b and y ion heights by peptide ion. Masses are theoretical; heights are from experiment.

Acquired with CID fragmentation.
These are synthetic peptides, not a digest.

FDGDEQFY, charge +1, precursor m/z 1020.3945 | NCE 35
mz 320.124 intens 2 "b(3)"
mz 329.150 intens 1 "y(2)"
mz 435.151 intens 11 "b(4)"
mz 457.208 intens 7 "y(3)"
mz 564.194 intens 11 "b(5)"
mz 586.251 intens 2 "y(4)"
mz 692.252 intens 41 "b(6)"
mz 758.299 intens 4 "y(6)"
mz 839.321 intens 100 "b(7)"
mz 873.326 intens 2 "y(7)"

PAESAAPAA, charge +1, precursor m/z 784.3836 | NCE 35
mz 258.145 intens 7 "y(3)"
mz 298.140 intens 31 "b(3)"
mz 329.182 intens 4 "y(4)"
mz 385.172 intens 6 "b(4)"
mz 456.209 intens 12 "b(5)"
mz 527.246 intens 100 "b(6)"
mz 624.299 intens 17 "b(7)"
mz 695.336 intens 42 "b(8)"

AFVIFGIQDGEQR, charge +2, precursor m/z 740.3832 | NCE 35
mz 219.113 intens 5 "b(2)"
mz 303.178 intens 7 "y(2)"
mz 318.181 intens 23 "b(3)"
mz 366.667 intens 2 "y(6)++"
mz 431.265 intens 18 "b(4)"
mz 432.220 intens 10 "y(3)"
mz 489.242 intens 18 "y(4)"
mz 525.254 intens 7 "y(9)++"
mz 578.334 intens 24 "b(5)"
mz 581.796 intens 21 "y(10)++"
mz 604.269 intens 37 "y(5)"
mz 631.330 intens 8 "y(11)++"
mz 635.355 intens 19 "b(6)"
mz 704.865 intens 2 "y(12)++"
mz 732.327 intens 19 "y(6)"
mz 748.439 intens 17 "b(7)"
mz 845.411 intens 21 "y(7)"
mz 876.498 intens 16 "b(8)"
mz 902.433 intens 100 "y(8)"
mz 991.525 intens 11 "b(9)"
mz 1048.546 intens 5 "b(10)"
mz 1049.501 intens 78 "y(9)"
mz 1162.585 intens 17 "y(10)"
mz 1177.589 intens 7 "b(11)"
mz 1261.654 intens 2 "y(11)"
mz 1305.647 intens 4 "b(12)"

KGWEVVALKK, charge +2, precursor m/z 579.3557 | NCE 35
mz 186.124 intens 4 "b(2)"
mz 275.208 intens 11 "y(2)"
mz 372.203 intens 5 "b(3)"
mz 385.713 intens 1 "b(7)++"
mz 388.292 intens 8 "y(3)"
mz 442.255 intens 2 "b(8)++"
mz 459.329 intens 16 "y(4)"
mz 486.797 intens 9 "y(8)++"
mz 501.246 intens 11 "b(4)"
mz 506.303 intens 6 "b(9)++"
mz 515.308 intens 70 "y(9)++"
mz 558.397 intens 27 "y(5)"
mz 600.314 intens 9 "b(5)"
mz 657.466 intens 26 "y(6)"
mz 699.382 intens 22 "b(6)"
mz 770.420 intens 26 "b(7)"
mz 786.508 intens 21 "y(7)"
mz 883.504 intens 100 "b(8)"
mz 972.588 intens 21 "y(8)"
mz 1011.599 intens 71 "b(9)"
mz 1029.609 intens 74 "y(9)"

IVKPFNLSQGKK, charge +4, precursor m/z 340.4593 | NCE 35
mz 147.113 intens 1 "y(1)"
mz 183.111 intens 2 "y(5)+++"
mz 213.160 intens 7 "b(2)"
mz 274.164 intens 3 "y(5)++"
mz 330.706 intens 6 "y(6)++"
mz 332.229 intens 5 "y(3)"
mz 350.213 intens 1 "b(6)++"
mz 382.893 intens 72 "y(10)+++"
mz 387.727 intens 3 "y(7)++"
mz 404.908 intens 1 "b(11)+++"
mz 406.755 intens 1 "b(7)++"
mz 415.915 intens 100 "y(11)+++"
mz 460.288 intens 3 "y(4)"
mz 461.261 intens 1 "y(8)++"
mz 509.788 intens 41 "y(9)++"
mz 547.320 intens 2 "y(5)"

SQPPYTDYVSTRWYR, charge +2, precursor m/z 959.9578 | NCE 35
mz 524.262 intens 5 "y(3)"
mz 565.791 intens 18 "y(8)++"
mz 623.304 intens 2 "y(9)++"
mz 674.314 intens 2 "b(6)"
mz 755.360 intens 1 "y(11)++"
mz 781.410 intens 1 "y(5)"
mz 789.341 intens 4 "b(7)"
mz 803.886 intens 1 "y(12)++"
mz 852.412 intens 100 "y(13)++"
mz 868.442 intens 3 "y(6)"
mz 916.442 intens 2 "y(14)++"
mz 952.405 intens 5 "b(8)"
mz 1130.574 intens 40 "y(8)"
mz 1245.601 intens 2 "y(9)"
mz 1395.654 intens 2 "b(12)"
mz 1606.765 intens 2 "y(12)"
mz 1703.818 intens 1 "y(13)"
mz 1744.797 intens 4 "b(14)"

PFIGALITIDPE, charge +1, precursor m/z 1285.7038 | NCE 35
mz 486.271 intens 5 "b(5)"
mz 599.355 intens 21 "b(6)"
mz 687.356 intens 1 "y(6)"
mz 712.439 intens 26 "b(7)"
mz 813.487 intens 16 "b(8)"
mz 926.571 intens 14 "b(9)"
mz 928.499 intens 4 "y(9)"
mz 1041.583 intens 100 "y(10)"
mz 1138.651 intens 3 "b(11)"

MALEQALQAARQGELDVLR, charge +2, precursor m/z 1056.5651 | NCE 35
mz 387.271 intens 60 "y(3)"
mz 445.212 intens 2 "b(4)"
mz 502.298 intens 6 "y(4)"
mz 543.307 intens 3 "y(9)++"
mz 573.270 intens 2 "b(5)"
mz 614.344 intens 3 "y(11)++"
mz 615.382 intens 26 "y(5)"
mz 644.307 intens 4 "b(6)"
mz 656.346 intens 2 "b(12)++"
mz 678.373 intens 4 "y(12)++"
mz 684.856 intens 2 "b(13)++"
mz 734.915 intens 5 "y(13)++"
mz 744.425 intens 5 "y(6)"
mz 749.378 intens 2 "b(14)++"
mz 757.391 intens 5 "b(7)"
mz 770.434 intens 12 "y(14)++"
mz 801.446 intens 19 "y(7)"
mz 805.920 intens 1 "b(15)++"
mz 834.463 intens 65 "y(15)++"
mz 863.433 intens 2 "b(16)++"
mz 885.450 intens 4 "b(8)"
mz 898.984 intens 4 "y(16)++"
mz 912.967 intens 16 "b(17)++"
mz 929.505 intens 17 "y(8)"
mz 955.526 intens 6 "y(17)++"
mz 956.487 intens 8 "b(9)"
mz 969.509 intens 7 "b(18)++"
mz 991.045 intens 4 "y(18)++"
mz 1027.524 intens 5 "b(10)"
mz 1085.606 intens 2 "y(9)"
mz 1156.643 intens 4 "y(10)"
mz 1183.625 intens 21 "b(11)"
mz 1227.680 intens 3 "y(11)"
mz 1311.684 intens 10 "b(12)"
mz 1355.739 intens 2 "y(12)"
mz 1368.705 intens 5 "b(13)"
mz 1497.748 intens 32 "b(14)"
mz 1610.832 intens 8 "b(15)"
mz 1725.859 intens 100 "b(16)"
mz 1824.927 intens 5 "b(17)"
mz 1910.045 intens 6 "y(17)"
mz 1938.011 intens 17 "b(18)"

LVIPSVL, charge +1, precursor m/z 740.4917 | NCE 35
mz 231.170 intens 2 "y(2)"
mz 326.244 intens 2 "b(3)"
mz 415.255 intens 100 "y(4)"
mz 423.297 intens 1 "b(4)"
mz 510.329 intens 4 "b(5)"
mz 528.339 intens 21 "y(5)"
mz 609.397 intens 72 "b(6)"
mz 627.408 intens 2 "y(6)"

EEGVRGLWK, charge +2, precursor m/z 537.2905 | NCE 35
mz 333.192 intens 36 "y(2)"
mz 408.248 intens 100 "y(7)++"
mz 464.238 intens 18 "b(8)++"
mz 472.769 intens 91 "y(8)++"
mz 503.298 intens 18 "y(4)"
mz 659.399 intens 18 "y(5)"
mz 741.389 intens 64 "b(7)"
mz 815.489 intens 36 "y(7)"
mz 927.468 intens 100 "b(8)"

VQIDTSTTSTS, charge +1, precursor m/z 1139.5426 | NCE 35
mz 496.225 intens 2 "y(5)"
mz 557.293 intens 29 "b(5)"
mz 583.257 intens 16 "y(6)"
mz 644.325 intens 22 "b(6)"
mz 684.305 intens 4 "y(7)"
mz 745.373 intens 36 "b(7)"
mz 799.332 intens 22 "y(8)"
mz 846.420 intens 96 "b(8)"
mz 912.416 intens 36 "y(9)"
mz 933.452 intens 98 "b(9)"
mz 1034.500 intens 100 "b(10)"
mz 1040.474 intens 2 "y(10)"

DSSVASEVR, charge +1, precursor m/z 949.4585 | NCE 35
mz 274.187 intens 2 "y(2)"
mz 561.299 intens 1 "y(5)"
mz 660.367 intens 2 "y(6)"
mz 747.400 intens 2 "y(7)"
mz 834.432 intens 100 "y(8)"